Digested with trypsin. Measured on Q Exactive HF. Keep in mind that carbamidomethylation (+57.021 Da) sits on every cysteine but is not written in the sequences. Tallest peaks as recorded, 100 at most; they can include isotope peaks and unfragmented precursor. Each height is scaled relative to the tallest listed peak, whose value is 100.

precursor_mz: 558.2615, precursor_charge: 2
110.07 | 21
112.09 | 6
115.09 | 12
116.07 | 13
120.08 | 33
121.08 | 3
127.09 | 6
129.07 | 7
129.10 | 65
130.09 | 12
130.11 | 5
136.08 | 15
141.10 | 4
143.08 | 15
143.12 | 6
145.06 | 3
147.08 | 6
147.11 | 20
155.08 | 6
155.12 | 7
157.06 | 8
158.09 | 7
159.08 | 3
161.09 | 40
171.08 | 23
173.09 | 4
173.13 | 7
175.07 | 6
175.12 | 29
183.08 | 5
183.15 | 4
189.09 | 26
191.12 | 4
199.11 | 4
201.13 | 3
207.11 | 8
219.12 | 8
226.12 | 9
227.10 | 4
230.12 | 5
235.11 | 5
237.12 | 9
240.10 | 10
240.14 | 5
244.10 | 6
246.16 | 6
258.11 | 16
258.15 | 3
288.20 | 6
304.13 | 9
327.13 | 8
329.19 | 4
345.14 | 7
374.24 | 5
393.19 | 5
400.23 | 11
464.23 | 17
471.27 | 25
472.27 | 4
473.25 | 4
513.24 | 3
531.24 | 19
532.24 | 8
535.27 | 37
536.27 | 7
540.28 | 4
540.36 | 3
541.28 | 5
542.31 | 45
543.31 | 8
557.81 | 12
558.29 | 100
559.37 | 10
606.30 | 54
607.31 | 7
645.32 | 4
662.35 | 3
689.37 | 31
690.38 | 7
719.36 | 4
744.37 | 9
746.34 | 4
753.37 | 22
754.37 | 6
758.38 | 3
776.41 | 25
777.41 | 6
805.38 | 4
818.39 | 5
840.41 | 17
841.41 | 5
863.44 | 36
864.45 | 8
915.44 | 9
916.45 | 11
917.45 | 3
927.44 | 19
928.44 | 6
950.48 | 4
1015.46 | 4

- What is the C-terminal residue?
  Arginine, i.e. R.

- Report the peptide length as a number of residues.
  Its length is 11 residues.

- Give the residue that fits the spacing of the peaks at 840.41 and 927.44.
  The peaks are 87.03 apart, matching serine (S) with residue mass 87.03.

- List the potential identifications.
  1) TSSSFAAAM[+15.9949]AR - high

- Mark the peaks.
  112.09 imm. R-NH3, 120.08 imm. F, 121.08 imm. F isotope, 158.09 y1-NH3, 161.09 a2, 171.08 b2-H2O, 175.12 y1, 189.09 b2, 246.16 y2, 258.11 b3-H2O, 345.14 b4-H2O, 393.19 y3, 400.23 y4-CH4SO, 464.23 y4, 471.27 y5-CH4SO, 472.27 y5-CH4SO isotope, 535.27 y5, 536.27 y5 isotope, 542.31 y6-CH4SO, 543.31 y6-CH4SO isotope, 606.30 y6, 607.31 y6 isotope, 689.37 y7-CH4SO, 690.38 y7-CH4SO isotope, 753.37 y7, 754.37 y7 isotope, 776.41 y8-CH4SO, 777.41 y8-CH4SO isotope, 840.41 y8, 841.41 y8 isotope, 863.44 y9-CH4SO, 864.45 y9-CH4SO isotope, 927.44 y9, 928.44 y9 isotope

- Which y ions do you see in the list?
  y1, y2, y3, y4, y5, y6, y7, y8 and y9.

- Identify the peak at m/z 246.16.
  At m/z 246.16: y2, corresponding to the last 2 residues (AR), charge 1+.